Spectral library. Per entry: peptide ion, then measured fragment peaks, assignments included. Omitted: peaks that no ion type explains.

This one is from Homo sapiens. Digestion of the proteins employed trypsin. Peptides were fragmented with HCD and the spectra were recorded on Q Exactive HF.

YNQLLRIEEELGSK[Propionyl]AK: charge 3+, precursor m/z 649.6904
136.076 100 imm. Y
147.113 10 y1
218.150 14 y2
243.109 6 int(NQ)
250.118 7 a2
261.087 16 b2-17
278.114 27 b2
389.144 9 b3-17
402.269 10 y3
406.171 12 b3
489.303 11 y4
546.326 65 y5
658.367 19 y11(2+)
659.411 28 y6
714.907 44 y12(2+)
771.449 52 y13(2+)
826.474 7 y14-18(2+)
826.970 17 y14-17(2+)
835.479 62 y14(2+)
883.490 9 y15-18(2+)
892.501 39 y15(2+)
917.494 14 y8
1046.538 6 y9
1159.616 12 b9
1288.653 12 b10
Reliability: fairly high